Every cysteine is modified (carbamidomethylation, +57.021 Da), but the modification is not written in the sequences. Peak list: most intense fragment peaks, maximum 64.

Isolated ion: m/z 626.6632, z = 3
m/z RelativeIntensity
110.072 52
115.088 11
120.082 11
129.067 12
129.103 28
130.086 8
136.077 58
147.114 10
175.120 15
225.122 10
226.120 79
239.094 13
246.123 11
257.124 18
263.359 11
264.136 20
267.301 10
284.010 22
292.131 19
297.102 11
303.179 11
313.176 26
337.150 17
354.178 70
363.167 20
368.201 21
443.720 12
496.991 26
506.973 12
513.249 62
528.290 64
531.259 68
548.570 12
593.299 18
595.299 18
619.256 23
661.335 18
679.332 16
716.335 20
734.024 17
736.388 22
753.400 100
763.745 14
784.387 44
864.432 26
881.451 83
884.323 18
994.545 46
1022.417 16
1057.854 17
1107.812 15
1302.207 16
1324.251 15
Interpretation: QYAPAPQQLQQPPQQR, confident, 99%
Modified residues: none; Molecular formula: C82H128N26O25; Precursor error: +7.1 ppm; Share of listed intensity explained: 56%; Cleavages seen: 10 of 15; Source protein: GRB2-related adapter protein 2 (GRAP2, O75791); Taxon: Homo sapiens; Order not shown by the fragments: Q1-Y2, P4-A5, P6-Q8, P13-Q14
Peak labels: 136.077 is Imm-Y, 175.120 is y1+, 226.120 is PQ internal, 257.124 is QQ internal, 264.136 is a2+, 292.131 is b2+, 303.179 is y2+, 313.176 is y5++, 354.178 is PQQ internal, 363.167 is b3+, 513.249 is b5-H2O+, 528.290 is y4+, 531.259 is b5+, 753.400 is y6+, 864.432 is y7-NH3+, 881.451 is y7+, 994.545 is y8+

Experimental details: The material is from Homo sapiens. Ions fragmented via HCD.